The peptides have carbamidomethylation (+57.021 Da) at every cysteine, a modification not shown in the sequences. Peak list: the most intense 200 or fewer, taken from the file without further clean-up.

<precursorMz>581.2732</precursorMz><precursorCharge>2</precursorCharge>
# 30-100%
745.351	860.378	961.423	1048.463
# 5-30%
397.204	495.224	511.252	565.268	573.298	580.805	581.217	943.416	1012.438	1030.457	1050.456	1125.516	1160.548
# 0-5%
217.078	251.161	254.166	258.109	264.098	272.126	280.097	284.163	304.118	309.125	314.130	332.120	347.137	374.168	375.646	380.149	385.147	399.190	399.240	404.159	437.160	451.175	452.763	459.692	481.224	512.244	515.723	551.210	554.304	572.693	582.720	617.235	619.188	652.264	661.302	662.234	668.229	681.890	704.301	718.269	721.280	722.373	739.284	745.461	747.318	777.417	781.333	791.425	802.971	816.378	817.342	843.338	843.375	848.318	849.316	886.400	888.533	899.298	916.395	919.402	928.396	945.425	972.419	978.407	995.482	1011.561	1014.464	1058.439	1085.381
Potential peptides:
1) LSTDYANSYK [99%]
Modifications: none
Bonds covered: 6 of 9
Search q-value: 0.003
Source protein: CUB and zona pellucida-like domain-containing protein 1 (Cuzd1, P70412)
Taxon: Mus musculus
Peptide ends: one end was not made by the enzyme
Marked peaks:
284.163: b3-H2O
397.204: y3
399.190: b4-H2O
481.224: y8 2+
511.252: y4
515.723: y9-H2O 2+
565.268: y5-NH3
745.351: y6
747.318: b7-H2O
843.338: y7-NH3
860.378: y7
943.416: y8-H2O
961.423: y8
1030.457: y9-H2O
1048.463: y9

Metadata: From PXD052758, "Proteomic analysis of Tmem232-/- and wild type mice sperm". The sample under study is from Mus musculus. Experimental condition: material: sperm from caudal epididymis; time: 8 weeks old; multiplexed genotypes: Tmem232 knockout and wild type. Digestion was done with trypsin. Mass spectrometer used: timsTOF Pro. These are deconvoluted peaks, so an ion of higher charge, the precursor included, can appear at its 1+ m/z.